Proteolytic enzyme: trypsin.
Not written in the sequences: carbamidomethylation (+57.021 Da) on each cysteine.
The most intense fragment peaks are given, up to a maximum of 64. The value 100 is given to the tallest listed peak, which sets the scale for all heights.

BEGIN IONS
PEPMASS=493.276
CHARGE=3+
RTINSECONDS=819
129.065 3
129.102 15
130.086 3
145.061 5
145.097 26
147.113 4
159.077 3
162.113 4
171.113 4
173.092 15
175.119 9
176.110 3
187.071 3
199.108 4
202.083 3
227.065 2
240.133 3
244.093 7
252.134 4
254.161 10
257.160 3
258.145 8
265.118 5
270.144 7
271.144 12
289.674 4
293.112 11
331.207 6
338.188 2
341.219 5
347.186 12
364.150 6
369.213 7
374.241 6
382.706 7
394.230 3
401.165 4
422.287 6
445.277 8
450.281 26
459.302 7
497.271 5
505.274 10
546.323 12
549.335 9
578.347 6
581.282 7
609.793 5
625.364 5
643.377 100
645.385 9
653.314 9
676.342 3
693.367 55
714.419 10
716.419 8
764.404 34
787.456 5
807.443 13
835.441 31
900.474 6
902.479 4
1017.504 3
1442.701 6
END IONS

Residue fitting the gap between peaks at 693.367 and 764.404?
Observed difference: 71.037. Matching residue: alanine (A). Residue mass: 71.037.

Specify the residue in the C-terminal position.
Lysine, K.

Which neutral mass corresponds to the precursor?
Neutral mass = 3 × (m/z − 1.00728) = 1476.806 Da.

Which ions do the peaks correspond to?
147.113 y1 +K, 374.241 y3 +VQ, 445.277 y4 +A, 546.323 y5 +T, 643.377 y6 +P, 714.419 y7 +A, 900.474 y9 +DA, 254.161 b2 +RP, 176.110 b3++ +P, 450.281 b4 +V, 289.674 b5++ +Q, 693.367 b6 +D, 347.186 b6++, 764.404 b7 +A, 382.706 b7++, 835.441 b8 +A, 129.102 y1-H2O, 130.086 y1-NH3, 257.160 y2-H2O, 258.145 y2-NH3, 625.364 y6-H2O, 676.342 b6-NH3, 422.287 a4, 807.443 a8, 145.097 internal TA-CO, 159.077 internal DA-CO, 171.113 internal AV, 173.092 internal TA, 187.071 internal DA, 199.108 internal PT, 240.133 internal AAP, 244.093 internal QD, 252.134 internal APT-H2O, 270.144 internal APT, 369.213 internal PTAV, 497.271 internal PTAVQ

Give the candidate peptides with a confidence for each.
#1 RPPVQDAAPTAVQK, probability 99%

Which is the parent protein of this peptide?
SANT domain-containing protein (SMACR_04153, A0A8S8ZS88), residues 764 to 777.